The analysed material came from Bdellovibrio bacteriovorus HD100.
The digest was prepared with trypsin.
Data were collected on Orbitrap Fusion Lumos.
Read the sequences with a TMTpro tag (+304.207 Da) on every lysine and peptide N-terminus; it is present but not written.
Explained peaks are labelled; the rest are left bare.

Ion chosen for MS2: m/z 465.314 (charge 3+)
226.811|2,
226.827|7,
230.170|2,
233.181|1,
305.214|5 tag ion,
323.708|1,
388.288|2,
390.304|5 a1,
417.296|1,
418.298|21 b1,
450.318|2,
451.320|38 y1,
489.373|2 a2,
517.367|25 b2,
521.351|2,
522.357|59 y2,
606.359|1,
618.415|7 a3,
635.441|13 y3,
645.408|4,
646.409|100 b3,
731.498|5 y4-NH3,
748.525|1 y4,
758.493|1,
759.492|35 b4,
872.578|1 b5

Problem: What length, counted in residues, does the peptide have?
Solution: Residues: 7.

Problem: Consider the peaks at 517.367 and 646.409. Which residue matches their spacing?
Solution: The gap comes to 129.042. The residue that fits is glutamate (E), residue mass 129.043.

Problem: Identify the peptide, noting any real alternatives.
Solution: LVEILAK - fairly confident

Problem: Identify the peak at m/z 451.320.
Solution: At m/z 451.320: y1, corresponding to the last residue (K), charge 1+.

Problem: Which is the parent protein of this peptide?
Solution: Pmm protein (pmm, Q6MRQ8), residues 345 to 351.

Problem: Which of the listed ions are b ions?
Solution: b1, b2, b3, b4 and b5.

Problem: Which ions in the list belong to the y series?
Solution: y1, y2, y3 and y4.